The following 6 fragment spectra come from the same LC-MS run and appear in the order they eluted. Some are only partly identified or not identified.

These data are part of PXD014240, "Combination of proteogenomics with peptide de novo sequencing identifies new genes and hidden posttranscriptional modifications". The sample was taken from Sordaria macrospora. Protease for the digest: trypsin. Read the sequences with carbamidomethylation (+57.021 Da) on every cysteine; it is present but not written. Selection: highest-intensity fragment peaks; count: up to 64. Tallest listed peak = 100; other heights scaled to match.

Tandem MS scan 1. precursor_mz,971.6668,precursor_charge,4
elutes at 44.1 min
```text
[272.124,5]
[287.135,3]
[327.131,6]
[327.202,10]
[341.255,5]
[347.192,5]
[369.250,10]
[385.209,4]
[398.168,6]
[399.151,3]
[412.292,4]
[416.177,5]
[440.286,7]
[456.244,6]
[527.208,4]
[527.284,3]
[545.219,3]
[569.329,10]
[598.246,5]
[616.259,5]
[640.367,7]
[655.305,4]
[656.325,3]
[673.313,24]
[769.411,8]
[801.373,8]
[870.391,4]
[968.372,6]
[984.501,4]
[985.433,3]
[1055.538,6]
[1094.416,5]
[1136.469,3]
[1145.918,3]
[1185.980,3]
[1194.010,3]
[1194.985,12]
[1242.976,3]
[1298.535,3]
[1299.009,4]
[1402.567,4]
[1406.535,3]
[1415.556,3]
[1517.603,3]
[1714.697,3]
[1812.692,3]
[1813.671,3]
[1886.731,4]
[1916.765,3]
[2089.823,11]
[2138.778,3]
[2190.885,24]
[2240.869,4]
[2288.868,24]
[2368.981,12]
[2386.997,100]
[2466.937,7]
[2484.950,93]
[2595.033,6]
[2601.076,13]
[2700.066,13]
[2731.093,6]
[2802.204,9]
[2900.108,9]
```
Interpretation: ALALAEAESQAESQPVTGDEAAHEEHEDS(ph)GAPNDAEK
Match confidence: 0.90
Monoisotopic mass: 3882.6341 Da | Precursor error: +1.0 ppm | Species: Sordaria macrospora | Precursor neutral mass: 3882.638 Da
Annotation: 272.124 internal-AEA | 287.135 internal-SQA | 327.131 internal-PND | 341.255 a4+ | 347.192 y3+ | 369.250 b4+ | 385.209 internal-ALAE | 398.168 internal-APND | 412.292 a5+ | 416.177 internal-AESQ | 440.286 b5+ | 527.208 internal-PNDAE | 569.329 b6+ | 640.367 b7+ | 655.305 y6-H2O+ | 673.313 y6+ | 769.411 b8+ | 801.373 y8+ | 870.391 y9-H3PO4+ | 968.372 y9+ | 984.501 b10+ | 1055.538 b11+ | 1094.416 y20++ | 1194.010 y23-H3PO4++ | 1406.535 y26-NH3++ | 1886.731 y17+ | 2089.823 y20-H3PO4+ | 2190.885 y21-H3PO4+ | 2288.868 y21+ | 2386.997 y23-H3PO4+ | 2595.033 y24-H2O+ | 2700.066 y25+

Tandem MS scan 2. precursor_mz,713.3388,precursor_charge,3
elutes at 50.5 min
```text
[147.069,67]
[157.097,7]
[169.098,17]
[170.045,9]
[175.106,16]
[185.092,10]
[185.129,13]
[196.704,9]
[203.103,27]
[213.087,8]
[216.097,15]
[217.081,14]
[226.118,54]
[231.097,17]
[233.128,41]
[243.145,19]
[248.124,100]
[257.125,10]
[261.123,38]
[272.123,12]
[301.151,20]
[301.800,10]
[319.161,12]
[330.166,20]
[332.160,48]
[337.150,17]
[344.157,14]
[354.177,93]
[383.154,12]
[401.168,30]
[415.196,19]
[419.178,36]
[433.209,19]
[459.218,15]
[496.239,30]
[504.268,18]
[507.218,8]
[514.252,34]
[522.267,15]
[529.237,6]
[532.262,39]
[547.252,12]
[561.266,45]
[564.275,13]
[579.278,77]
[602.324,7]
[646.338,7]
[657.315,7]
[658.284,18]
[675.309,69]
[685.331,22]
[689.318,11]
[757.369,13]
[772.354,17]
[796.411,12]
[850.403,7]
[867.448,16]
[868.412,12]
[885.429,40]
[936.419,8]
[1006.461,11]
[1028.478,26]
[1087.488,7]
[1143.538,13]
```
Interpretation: TTSELPQQPAYSQQPYATQ
Match confidence: 0.90
Monoisotopic mass: 2136.9964 Da | Precursor error: -0.8 ppm | Species: Sordaria macrospora | Precursor neutral mass: 2136.995 Da
Annotation: 175.106 a2+ | 185.092 b2-H2O+ | 203.103 b2+ | 231.097 y2-NH3+ | 248.124 y2+ | 272.123 b3-H2O+ | 301.151 y3-H2O+ | 319.161 y3+ | 330.166 internal-SEL | 332.160 internal-PAY | 344.157 internal-SQQ | 354.177 internal-PQQ | 401.168 b4-H2O+ | 419.178 b4+ | 433.209 internal-PYAT | 504.268 a5+ | 507.218 internal-YSQQ | 514.252 b5-H2O+ | 522.267 internal-PQQPA | 532.262 b5+ | 547.252 internal-PAYSQ | 561.266 y5-H2O+ | 579.278 y5+ | 675.309 internal-PAYSQQ | 685.331 internal-PQQPAY | 757.369 b7+ | 868.412 b8-NH3+ | 885.429 b8+

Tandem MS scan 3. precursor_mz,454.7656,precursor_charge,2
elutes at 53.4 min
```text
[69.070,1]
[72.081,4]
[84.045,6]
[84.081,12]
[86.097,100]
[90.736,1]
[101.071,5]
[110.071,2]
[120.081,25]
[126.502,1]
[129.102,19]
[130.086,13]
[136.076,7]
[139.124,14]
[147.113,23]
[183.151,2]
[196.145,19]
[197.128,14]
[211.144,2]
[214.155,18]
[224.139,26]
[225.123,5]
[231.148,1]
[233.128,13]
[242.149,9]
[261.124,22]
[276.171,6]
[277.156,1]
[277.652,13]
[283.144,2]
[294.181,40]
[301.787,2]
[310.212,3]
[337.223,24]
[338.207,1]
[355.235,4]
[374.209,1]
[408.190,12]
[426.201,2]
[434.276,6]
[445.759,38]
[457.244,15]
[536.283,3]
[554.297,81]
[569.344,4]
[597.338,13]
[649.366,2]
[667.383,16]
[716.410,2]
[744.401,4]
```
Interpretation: QLIPYFK
Match confidence: 0.99
Monoisotopic mass: 907.5167 Da | Precursor error: -0.1 ppm | Species: Sordaria macrospora | Precursor neutral mass: 907.517 Da
Annotation: 84.045 Q-NH3 immonium | 84.081 K-NH3 immonium | 86.097 L/I immonium | 101.071 a1+ | 120.081 F immonium | 129.102 y1-H2O+ | 130.086 y1-NH3+ | 136.076 Y immonium | 147.113 y1+ | 183.151 internal-IP-CO | 211.144 internal-IP | 214.155 a2+ | 224.139 b2-H2O+ | 225.123 b2-NH3+ | 233.128 internal-PY-CO | 242.149 b2+ | 261.124 internal-PY | 276.171 y2-H2O+ | 277.156 y2-NH3+ | 277.652 y4++ | 294.181 y2+ | 337.223 b3-H2O+ | 338.207 b3-NH3+ | 355.235 b3+ | 374.209 internal-IPY | 408.190 internal-PYF | 434.276 b4-H2O+ | 445.759 parent-H2O++ | 457.244 y3+ | 536.283 y4-H2O+ | 554.297 y4+ | 597.338 b5-H2O+ | 667.383 y5+ | 744.401 b6-H2O+

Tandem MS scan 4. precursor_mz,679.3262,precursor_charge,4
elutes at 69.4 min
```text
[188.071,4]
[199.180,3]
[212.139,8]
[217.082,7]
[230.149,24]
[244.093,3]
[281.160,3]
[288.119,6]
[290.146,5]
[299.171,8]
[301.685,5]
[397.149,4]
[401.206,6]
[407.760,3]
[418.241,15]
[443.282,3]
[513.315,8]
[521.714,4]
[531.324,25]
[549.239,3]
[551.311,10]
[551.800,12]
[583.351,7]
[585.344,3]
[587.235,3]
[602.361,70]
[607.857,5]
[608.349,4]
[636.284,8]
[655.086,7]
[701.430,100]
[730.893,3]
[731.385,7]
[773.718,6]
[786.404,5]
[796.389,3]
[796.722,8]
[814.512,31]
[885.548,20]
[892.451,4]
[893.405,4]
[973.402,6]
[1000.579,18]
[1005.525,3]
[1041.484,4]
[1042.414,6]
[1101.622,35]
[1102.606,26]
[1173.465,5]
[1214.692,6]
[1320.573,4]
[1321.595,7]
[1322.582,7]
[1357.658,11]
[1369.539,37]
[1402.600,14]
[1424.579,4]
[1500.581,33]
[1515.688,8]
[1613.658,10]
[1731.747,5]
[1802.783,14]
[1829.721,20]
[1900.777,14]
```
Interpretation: TKS(ph)PSTHGSYQDMITDAIVALKDR
Match confidence: 0.90
Monoisotopic mass: 2713.2782 Da | Precursor error: -0.9 ppm | Species: Sordaria macrospora | Precursor neutral mass: 2713.276 Da
Annotation: 212.139 b2-H2O+ | 217.082 internal-TD | 230.149 b2+ | 244.093 internal-QD | 288.119 internal-TDA | 290.146 y2+ | 299.171 b3-H3PO4+ | 301.685 y5++ | 397.149 b3+ | 401.206 internal-ITDA | 407.760 y7++ | 418.241 y3+ | 443.282 y8++ | 513.315 y4-H2O+ | 531.324 y4+ | 551.311 y10++ | 602.361 y5+ | 607.857 y11++ | 636.284 b12-H3PO4++ | 701.430 y6+ | 730.893 y13++ | 786.404 y14-NH3++ | 814.512 y7+ | 885.548 y8+ | 1000.579 y9+ | 1101.622 y10+ | 1369.539 b12+ | 1402.600 b13-H3PO4+ | 1500.581 b13+ | 1515.688 b14-H3PO4+ | 1613.658 b14+ | 1731.747 b16-H3PO4+ | 1802.783 b17-H3PO4+ | 1900.777 b17+

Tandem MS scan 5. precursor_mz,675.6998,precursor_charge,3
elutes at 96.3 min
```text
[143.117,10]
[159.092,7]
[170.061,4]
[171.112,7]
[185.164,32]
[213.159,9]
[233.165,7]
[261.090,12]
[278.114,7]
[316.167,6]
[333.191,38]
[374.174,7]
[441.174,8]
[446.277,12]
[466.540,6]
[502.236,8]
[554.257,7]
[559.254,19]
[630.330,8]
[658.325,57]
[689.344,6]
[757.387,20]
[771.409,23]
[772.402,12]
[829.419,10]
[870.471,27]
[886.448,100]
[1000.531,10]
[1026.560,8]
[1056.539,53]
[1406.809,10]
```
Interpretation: VLPM(diox)LGAGVVGLGGYYIWK
Match confidence: 0.80
Competing matches: another sequence or form - 0.20
Precursor neutral mass: 2024.078 Da
Annotation: 143.117 internal-LG-CO | 159.092 W immonium | 171.112 internal-LG | 185.164 a2+ | 213.159 b2+ | 261.090 internal-PM(diox) | 278.114 internal-GGY | 316.167 y2-NH3+ | 333.191 y2+ | 374.174 internal-LPM(diox) | 441.174 internal-GGYY | 446.277 y3+ | 559.254 internal-PM(diox)LGAG | 771.409 b8+ | 772.402 y5+ | 829.419 y6+ | 870.471 b9+ | 886.448 y7+ | 1026.560 b11+ | 1056.539 y9+

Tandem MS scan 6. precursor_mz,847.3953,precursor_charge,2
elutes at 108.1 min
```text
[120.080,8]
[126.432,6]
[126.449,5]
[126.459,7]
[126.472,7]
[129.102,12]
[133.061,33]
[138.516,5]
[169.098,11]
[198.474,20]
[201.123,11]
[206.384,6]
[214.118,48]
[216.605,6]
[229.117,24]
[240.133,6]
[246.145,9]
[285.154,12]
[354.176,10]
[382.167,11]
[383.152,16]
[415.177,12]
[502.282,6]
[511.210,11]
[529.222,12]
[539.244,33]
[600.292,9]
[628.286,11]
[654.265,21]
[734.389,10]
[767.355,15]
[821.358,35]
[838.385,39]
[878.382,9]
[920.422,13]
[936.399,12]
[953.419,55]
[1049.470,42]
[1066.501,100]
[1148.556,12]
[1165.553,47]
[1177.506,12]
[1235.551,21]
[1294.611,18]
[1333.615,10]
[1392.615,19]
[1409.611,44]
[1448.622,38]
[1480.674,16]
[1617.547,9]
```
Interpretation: GGVADEVLDALDGVDLN + a sodium ion in place of a proton (+21.982 Da) (site open)
Match confidence: 0.90
Species: Sordaria macrospora | Precursor neutral mass: 1692.776 Da
Annotation: 133.061 y1+ | 214.118 b3+ | 229.117 y2-NH3+ | 246.145 y2+ | 285.154 b4+ | 382.167 b5-H2O+ | 383.152 y3+ | 511.210 b6-H2O+ | 529.222 b6+ | 539.244 y5+ | 628.286 b7+ | 654.265 y6+ | 767.355 y7+ | 821.358 y8-NH3+ | 838.385 y8+ | 936.399 y9-NH3+ | 953.419 y9+ | 1049.470 y10-NH3+ | 1066.501 y10+ | 1148.556 y11-NH3+ | 1165.553 y11+ | 1294.611 y12+ | 1392.615 y13-NH3+ | 1480.674 y14+